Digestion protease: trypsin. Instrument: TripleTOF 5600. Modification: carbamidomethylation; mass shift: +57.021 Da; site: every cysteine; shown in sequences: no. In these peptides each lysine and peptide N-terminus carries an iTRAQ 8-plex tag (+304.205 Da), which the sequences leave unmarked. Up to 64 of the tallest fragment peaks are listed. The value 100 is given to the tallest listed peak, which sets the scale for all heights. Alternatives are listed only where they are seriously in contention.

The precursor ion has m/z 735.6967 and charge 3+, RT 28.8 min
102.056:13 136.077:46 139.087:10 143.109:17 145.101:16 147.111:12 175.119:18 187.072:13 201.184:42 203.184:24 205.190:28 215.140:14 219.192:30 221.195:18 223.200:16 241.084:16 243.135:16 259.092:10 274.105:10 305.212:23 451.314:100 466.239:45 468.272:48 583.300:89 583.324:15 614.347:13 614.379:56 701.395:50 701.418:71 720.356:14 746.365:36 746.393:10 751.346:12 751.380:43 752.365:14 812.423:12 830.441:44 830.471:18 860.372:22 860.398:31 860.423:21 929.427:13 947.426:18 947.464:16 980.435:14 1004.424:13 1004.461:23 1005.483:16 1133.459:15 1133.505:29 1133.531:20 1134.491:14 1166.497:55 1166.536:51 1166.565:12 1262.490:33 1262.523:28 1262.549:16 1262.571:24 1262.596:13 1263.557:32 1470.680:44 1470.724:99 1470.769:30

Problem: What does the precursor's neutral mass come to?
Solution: Evaluating 3 × (m/z − 1.00728) gives 2204.068 Da.

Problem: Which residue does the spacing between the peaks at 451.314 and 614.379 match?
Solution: gap=163.065; residue=tyrosine (Y); residue mass=163.063

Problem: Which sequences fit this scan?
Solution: {"YDYNSGEELESYK": "99%"}

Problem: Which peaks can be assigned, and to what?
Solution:
y1	451.314
y2	614.379
y3	701.418
y4	830.441
b1	468.272
b2	583.300
b3	746.365
b4	860.398
b5	947.426
b6	1004.461
b7	1133.505
b8	1262.549
b5-H2O	929.427
imm Y	136.077
intact tag	305.212

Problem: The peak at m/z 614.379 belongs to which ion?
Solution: m/z 614.379 represents y2, namely the last 2 residues (YK), charge 1+.